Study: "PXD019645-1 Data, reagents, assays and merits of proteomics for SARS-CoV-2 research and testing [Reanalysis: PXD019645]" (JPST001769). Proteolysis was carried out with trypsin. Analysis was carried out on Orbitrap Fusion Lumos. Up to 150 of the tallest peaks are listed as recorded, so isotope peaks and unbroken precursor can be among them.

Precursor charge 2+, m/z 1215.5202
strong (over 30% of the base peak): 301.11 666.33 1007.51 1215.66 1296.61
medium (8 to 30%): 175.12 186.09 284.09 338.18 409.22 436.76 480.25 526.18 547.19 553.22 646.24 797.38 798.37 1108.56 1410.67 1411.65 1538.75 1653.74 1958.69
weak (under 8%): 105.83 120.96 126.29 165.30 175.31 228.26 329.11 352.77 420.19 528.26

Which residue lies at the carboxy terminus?
Residue: arginine (R).

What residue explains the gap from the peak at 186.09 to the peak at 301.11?
The residue matching the gap of 115.02 is aspartate (D), residue mass 115.03.

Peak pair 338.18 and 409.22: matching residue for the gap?
The observed gap, 71.04, agrees with the residue mass of alanine (A), 71.04.

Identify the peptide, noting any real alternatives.
1. GQDVDMMDQNGMTPLMWAAYR (99%)

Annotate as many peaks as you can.
y8: 1007.51
y11: 1296.61
b3: 301.11
y5: 666.33
y9: 1108.56
y14: 1653.74
y4: 480.25
y1: 175.12
b2: 186.09
y12: 1410.67
y3: 409.22
y6: 797.38
y13: 1538.75
b3-NH3: 284.09
b6: 646.24
y2: 338.18
internal-PLMW: 528.26

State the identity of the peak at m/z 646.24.
m/z 646.24: b6, the first 6 residues (GQDVDM), charge 1+.

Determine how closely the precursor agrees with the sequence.
The theoretical m/z is 1215.5209, which gives an error of -0.6 ppm.

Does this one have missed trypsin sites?
The peptide contains none.

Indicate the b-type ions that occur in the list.
b2, b3 and b6.